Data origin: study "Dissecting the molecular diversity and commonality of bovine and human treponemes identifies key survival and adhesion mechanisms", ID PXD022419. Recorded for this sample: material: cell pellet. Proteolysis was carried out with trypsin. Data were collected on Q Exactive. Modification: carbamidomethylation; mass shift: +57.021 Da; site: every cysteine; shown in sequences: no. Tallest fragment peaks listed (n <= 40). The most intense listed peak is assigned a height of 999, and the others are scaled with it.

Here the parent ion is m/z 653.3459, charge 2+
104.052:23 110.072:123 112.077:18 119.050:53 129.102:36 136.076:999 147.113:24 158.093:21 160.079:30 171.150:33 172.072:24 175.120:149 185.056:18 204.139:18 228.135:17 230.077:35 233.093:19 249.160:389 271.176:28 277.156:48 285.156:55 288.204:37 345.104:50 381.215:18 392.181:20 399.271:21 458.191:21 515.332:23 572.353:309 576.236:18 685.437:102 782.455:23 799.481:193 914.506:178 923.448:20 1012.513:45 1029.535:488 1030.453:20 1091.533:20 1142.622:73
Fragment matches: imm(Y) = 136.076; y(9) = 1029.535; a(2) = 249.160; y(5) = 572.353; y(7) = 799.481; y(8) = 914.506; y(1) = 175.120; y(6) = 685.437; y(10) = 1142.622; internal NIG = 285.156; internal DDN = 345.104; b(2) = 277.156; y(9)-NH3 = 1012.513; y(2) = 288.204; internal DN = 230.077; y(2)-NH3 = 271.176; internal GN = 172.072; y(7)-NH3 = 782.455; y(4) = 515.332; y(1)-NH3 = 158.093; internal LDDN = 458.191; b(3) = 392.181; internal NI = 228.135
Peptide call: YLDDNIGNLIR
Confidence: firm
Elemental formula: C57H92N16O19 | Theoretical neutral mass: 1304.6725 Da | Precursor mass error: +3.7 ppm | Matched intensity: 87% | Bonds covered: 9 of 10 | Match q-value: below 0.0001 | Source protein: diguanylate cyclase (HMPREF9195_00689, A0AA87TFB2) | Protein positions: 175-185 | Order not fixed by the main ion series: N8-L9